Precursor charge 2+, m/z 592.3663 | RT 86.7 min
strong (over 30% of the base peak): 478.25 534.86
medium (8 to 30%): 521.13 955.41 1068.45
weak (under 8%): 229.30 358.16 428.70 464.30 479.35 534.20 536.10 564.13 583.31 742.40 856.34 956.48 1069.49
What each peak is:
y2 229.30
b5 742.40
b7 856.34
b8 955.41
b8 M+1 956.48
b9 1068.45
b9 M+1 1069.49
Candidates, best first:
#1 (+229.16)-VTIAQGGVLP 90%
Elemental formula: C51[13C]4H95N12[15N]O15
Matched intensity: 19%
Bonds covered: 4 of 9
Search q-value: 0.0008
Cleavage: one end was not made by the enzyme
Order not shown by the fragments: V1-Q5

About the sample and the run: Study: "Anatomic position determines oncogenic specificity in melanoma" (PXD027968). Material from Homo sapiens was analysed. Sample details: strain: WM3918; material: melanoma cells; genotype: CRKL overexpression; extract: anti-V5 immunoprecipitation; multiplexed groups: V5-tagged CRKL bait (6 replicates) and untagged CRKL control (5 replicates). Digestion was done with trypsin. The instrument was Orbitrap Fusion Lumos, and the fragmentation method was CID. Low-resolution MS/MS; allow 0.5 m/z on fragment masses.